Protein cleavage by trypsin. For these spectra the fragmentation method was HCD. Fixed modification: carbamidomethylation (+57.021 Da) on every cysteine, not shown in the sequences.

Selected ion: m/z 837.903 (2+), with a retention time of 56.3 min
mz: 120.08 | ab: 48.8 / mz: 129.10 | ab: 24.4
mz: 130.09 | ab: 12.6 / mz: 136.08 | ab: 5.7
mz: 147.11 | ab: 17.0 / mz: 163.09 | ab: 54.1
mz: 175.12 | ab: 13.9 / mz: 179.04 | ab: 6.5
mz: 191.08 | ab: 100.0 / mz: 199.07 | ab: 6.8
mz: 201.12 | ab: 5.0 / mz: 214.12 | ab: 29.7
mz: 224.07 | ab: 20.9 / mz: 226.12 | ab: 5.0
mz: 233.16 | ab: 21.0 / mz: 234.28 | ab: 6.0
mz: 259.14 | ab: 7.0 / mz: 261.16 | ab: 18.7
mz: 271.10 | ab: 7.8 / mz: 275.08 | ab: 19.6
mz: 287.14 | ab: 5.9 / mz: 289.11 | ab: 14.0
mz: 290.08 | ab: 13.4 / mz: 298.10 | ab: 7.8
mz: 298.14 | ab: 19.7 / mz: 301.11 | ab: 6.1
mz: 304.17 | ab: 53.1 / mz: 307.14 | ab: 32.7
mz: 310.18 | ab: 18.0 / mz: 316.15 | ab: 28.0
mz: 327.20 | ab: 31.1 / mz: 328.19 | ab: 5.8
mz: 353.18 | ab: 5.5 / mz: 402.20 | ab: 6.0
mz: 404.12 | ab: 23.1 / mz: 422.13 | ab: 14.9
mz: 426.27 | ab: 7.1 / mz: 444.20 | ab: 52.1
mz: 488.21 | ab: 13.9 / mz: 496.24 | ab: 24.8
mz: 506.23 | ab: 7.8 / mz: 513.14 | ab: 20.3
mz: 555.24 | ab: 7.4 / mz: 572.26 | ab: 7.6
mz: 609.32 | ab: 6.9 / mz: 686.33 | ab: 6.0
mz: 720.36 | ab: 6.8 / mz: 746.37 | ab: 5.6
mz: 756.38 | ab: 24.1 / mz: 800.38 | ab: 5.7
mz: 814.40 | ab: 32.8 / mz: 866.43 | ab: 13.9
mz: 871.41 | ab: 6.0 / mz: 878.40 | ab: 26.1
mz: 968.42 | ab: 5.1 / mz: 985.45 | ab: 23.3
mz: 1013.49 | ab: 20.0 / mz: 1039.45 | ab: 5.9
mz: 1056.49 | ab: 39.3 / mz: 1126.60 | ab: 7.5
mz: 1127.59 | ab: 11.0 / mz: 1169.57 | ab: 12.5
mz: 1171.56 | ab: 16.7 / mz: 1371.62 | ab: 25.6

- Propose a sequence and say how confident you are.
  (carb)-FISDIANDALQHCK (confidence 0.99)

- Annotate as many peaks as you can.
  120.08 → Imm-F
129.10 → y1-H2O+
130.09 → y1-NH3+
147.11 → y1+
163.09 → a1+
191.08 → b1+
201.12 → internal IS
298.10 → internal HC
298.14 → internal ISD-H2O
301.11 → internal AND
304.17 → b2+
307.14 → y2+
316.15 → internal ISD
444.20 → y3+
488.21 → b4-H2O+
506.23 → b4+
555.24 → y4-NH3+
572.26 → y4+
756.38 → y6+
871.41 → y7+
968.42 → y8-NH3+
985.45 → y8+
1039.45 → y9-NH3+
1056.49 → y9+
1169.57 → y10+
1371.62 → y12+

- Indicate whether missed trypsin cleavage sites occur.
  No.